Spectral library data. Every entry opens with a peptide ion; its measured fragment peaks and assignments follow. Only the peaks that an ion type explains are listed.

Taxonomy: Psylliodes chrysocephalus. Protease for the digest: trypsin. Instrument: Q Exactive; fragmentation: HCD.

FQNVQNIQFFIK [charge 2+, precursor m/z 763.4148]
120.081=100 <imm. F>
276.134=75 <b2>
390.176=31 <b3>
1250.689=25 <y10>
1037.576=23 <y8>
259.107=22 <b2-17>
554.334=18 <y4>
147.113=18 <y1>
909.520=15 <y7>
682.394=15 <y5>
407.265=14 <y3>
260.197=12 <y2>
1020.555=12 <y8-17>
1136.647=12 <y9>
186.124=11 <internal NV-28>
129.102=10 <y1-18>
243.109=9 <internal QN>
489.246=9 <b4>
130.086=8 <y1-17>
795.476=8 <y6>
373.150=8 <b3-17>
342.178=7 <internal QNV>
461.252=7 <a4>
356.192=6 <internal QNI>
214.119=5 <internal NV>
248.139=4 <a2>
1234.661=4 <y10-17+i>
1233.666=4 <y10-17>
827.404=4 <b7-17>
423.203=4 <internal QFF>
228.134=3 <internal VQ>
503.262=3 <internal NIQF>
Confidence: secure

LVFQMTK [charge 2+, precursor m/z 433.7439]
86.097=100 <imm. L/I>
185.165=64 <a2>
120.081=37 <imm. F>
72.081=31 <imm. V>
147.113=22 <y1>
129.102=18 <y1-18>
654.328=17 <y5>
213.160=14 <b2>
219.149=12 <internal VF-28>
74.061=11 <imm. T>
101.071=10 <imm. Q>
276.134=9 <internal FQ>
379.202=9 <y3>
84.081=9 <imm. K-17>
130.086=6 <y1-17>
84.045=6 <imm. Q-17>
248.160=6 <y2>
247.144=3 <internal VF>
104.053=3 <imm. M>
753.401=3 <y6>
507.259=3 <y4>
Confidence: secure

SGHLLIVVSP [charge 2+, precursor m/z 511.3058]
116.071=100 <y1>
203.102=78 <y2>
86.097=53 <imm. L/I>
508.287=27 <b5>
72.081=27 <imm. V>
720.441=27 <b7>
621.372=26 <b6>
395.203=16 <b4>
282.119=10 <b3>
110.072=8 <imm. H>
185.092=7 <y2-18>
187.108=6 <internal VS>
819.504=6 <b8>
199.181=5 <internal LL-28>
480.292=4 <a5>
692.444=3 <a7>
367.209=3 <a4>
603.360=2 <b6-18>
227.176=2 <internal LL>
251.150=2 <internal HL>
284.159=2 <y3-18>
Confidence: secure